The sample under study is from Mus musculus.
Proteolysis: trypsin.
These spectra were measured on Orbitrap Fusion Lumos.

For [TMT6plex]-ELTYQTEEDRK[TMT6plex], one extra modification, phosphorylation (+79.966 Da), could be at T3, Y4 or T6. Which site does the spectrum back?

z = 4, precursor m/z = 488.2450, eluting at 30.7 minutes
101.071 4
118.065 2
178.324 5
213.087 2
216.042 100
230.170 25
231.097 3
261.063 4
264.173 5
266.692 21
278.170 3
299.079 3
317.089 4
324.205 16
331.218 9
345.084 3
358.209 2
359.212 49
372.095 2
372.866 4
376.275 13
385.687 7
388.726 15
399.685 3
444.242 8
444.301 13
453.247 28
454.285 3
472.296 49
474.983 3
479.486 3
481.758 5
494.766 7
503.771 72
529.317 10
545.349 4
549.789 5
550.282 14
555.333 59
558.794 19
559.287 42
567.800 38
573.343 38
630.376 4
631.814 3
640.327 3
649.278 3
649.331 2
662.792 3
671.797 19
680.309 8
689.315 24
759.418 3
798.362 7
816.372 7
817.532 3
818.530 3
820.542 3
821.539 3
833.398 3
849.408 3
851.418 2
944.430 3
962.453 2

For b3+ at 573.343 and y8++ at 689.315, Y4 gives a match and placement on T3 gives none. Y4, not T6, is consistent with y6++ at 503.771, y7++ at 567.800 and b4+ at 816.372. The peptide is [TMT6plex]-ELTY[Phospho]QTEEDRK[TMT6plex], with the modification on Y4.

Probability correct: 95%
Identified fragments: 216.042: imm. Y(ph), 503.771: y6++, 555.333: b3-H2O+, 359.212: b1+, 472.296: b2+, 559.287: y7-NH3++, 567.800: y7++, 573.343: b3+, 453.247: y5++, 230.170: whole tag, 689.315: y8++, 266.692: y2++, 558.794: y7-H2O++, 324.205: y3++, 388.726: y4++, 444.301: a2+, 376.275: y1+, 331.218: a1+, 680.309: y8-H2O++, 444.242: y5-H2O++, 816.372: b4+, 798.362: b4-H2O+, 494.766: y6-H2O++, 630.376: y3-NH3+, 317.089: internal TY[Phospho]-CO, 545.349: a3+, 101.071: imm. Q, 454.285: b2-H2O+, 944.430: b5+, 759.418: y4-NH3+, 345.084: internal TY[Phospho], 231.097: internal TE, 213.087: internal TE-H2O, 372.095: internal Y[Phospho]Q